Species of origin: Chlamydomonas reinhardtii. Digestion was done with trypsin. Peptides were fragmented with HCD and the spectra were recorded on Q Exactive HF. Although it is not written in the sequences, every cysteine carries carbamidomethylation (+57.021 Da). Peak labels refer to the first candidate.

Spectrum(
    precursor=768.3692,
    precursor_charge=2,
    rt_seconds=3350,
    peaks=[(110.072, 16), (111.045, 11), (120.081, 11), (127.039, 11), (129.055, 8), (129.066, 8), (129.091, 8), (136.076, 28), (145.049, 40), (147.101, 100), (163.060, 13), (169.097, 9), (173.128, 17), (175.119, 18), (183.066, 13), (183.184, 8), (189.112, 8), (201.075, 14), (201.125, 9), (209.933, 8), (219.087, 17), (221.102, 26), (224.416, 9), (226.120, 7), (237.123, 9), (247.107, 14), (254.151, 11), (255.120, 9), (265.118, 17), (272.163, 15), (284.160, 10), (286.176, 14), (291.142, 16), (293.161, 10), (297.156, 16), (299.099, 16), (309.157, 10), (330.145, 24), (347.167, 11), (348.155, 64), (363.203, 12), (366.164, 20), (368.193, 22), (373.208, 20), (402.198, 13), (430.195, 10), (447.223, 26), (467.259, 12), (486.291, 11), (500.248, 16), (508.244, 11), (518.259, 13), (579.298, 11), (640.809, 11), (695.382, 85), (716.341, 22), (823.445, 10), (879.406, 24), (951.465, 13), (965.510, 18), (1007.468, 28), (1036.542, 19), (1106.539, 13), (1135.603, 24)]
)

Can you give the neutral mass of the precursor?
1534.724 Da, found by subtracting 1.00728 from the m/z and multiplying the difference by 2.

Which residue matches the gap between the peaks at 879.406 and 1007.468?
The residue mass of glutamine (Q) is 128.059, which matches the gap of 128.062.

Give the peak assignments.
110.07 imm(H) | 120.08 imm(F) | 136.08 imm(Y) | 175.12 y1 | 299.10 b4-H2O | 402.20 a5 | 430.20 b5 | 579.30 y4 | 716.34 y5 | 879.41 y6 | 1007.47 y7 | 1106.54 y8

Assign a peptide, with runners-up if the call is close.
DGSGLVQYHEFQR, 99%

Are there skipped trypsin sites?
The peptide contains none.